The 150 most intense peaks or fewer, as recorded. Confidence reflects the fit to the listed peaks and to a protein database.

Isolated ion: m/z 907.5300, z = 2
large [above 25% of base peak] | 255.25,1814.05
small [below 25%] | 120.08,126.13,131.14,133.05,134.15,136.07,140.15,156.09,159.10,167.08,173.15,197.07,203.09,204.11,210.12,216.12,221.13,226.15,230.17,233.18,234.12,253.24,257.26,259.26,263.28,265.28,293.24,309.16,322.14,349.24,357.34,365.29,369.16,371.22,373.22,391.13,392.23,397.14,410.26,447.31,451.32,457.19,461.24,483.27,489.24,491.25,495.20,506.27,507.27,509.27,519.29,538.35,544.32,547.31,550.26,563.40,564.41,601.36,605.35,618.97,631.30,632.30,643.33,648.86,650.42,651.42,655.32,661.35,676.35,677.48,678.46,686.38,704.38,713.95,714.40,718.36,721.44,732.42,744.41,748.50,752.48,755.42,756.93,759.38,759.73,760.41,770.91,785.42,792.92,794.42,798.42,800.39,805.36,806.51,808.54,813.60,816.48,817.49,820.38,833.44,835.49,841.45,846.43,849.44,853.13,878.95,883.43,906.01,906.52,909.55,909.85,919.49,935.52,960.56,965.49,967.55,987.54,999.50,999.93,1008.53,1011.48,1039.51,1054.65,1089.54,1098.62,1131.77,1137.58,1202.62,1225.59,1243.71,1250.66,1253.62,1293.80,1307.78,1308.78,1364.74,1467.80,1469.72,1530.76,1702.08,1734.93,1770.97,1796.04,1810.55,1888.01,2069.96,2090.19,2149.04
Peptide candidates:
* (tmtpro)-SDPGVFTELIK(tmtpro) | 0.90
Theoretical neutral mass: 1813.0482 Da; Matched intensity: 49%; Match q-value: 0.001; Source protein: Ubiquitin carboxyl-terminal hydrolase (Uchl5, G3HUN1); Position in protein: 13-23; Protein's organism: Cricetulus griseus; Precursor neutral mass: 1813.045 Da; Order taken from the database: S1-D2, P3-V5, F6-T7
What each peak is: imm F = 120.08; tag reporter = 126.13; tag reporter = 131.14; tag reporter = 134.15; y1 = 451.32; b2 = 507.27; y2 = 564.41; y3 = 677.48; a5 = 732.42; b5 = 760.41; b7 = 1008.53; y6 = 1054.65; b8 = 1137.58; b9 = 1250.66; y9 = 1307.78; y9 13C = 1308.78; prec = 1814.05

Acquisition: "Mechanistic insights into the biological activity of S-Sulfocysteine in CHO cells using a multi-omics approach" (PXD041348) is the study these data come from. Sample source (organism): Cricetulus griseus. Conditions of this sample: run type: fraction series; strain: CHO-K1 GS; material: cells; extract: tryptic peptides, high pH reversed-phase fraction; fraction: fraction 3. Protein digestion was performed with trypsin. Instrument for these spectra: timsTOF Pro.